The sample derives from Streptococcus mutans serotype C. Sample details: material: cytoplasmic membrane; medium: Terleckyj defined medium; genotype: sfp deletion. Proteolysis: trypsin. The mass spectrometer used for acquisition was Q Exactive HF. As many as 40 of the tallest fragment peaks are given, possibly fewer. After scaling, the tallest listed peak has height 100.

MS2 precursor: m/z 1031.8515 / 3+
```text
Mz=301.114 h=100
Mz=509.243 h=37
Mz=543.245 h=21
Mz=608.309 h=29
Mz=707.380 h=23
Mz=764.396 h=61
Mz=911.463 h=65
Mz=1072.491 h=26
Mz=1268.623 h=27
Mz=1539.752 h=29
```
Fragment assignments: 509.243 is y(5), 608.309 is y(6) +V, 707.380 is y(7) +V, 764.396 is y(8) +G, 911.463 is y(9) +F, 1539.752 is y(16), 301.114 is b(3) +DGQ, 543.245 is b(5) +IE
Matches:
1) DGQIELSNDVIATVVGGSANEIFGVVGM[Oxidation]ASK - 90%
Monoisotopic mass: 3092.5336 Da
Precursor error: -0.3 ppm
Share of listed intensity explained: 87%
Cleavages seen: 8 of 30
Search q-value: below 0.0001
Source protein: Asp23/Gls24 family envelope stress response protein (IGS65_006670, A0AAX1K0X0)
Neutral mass: 3092.533 Da
Order not shown by the fragments: D1-Q3, I4-E5, L6-V15, G16-I22, G27-K31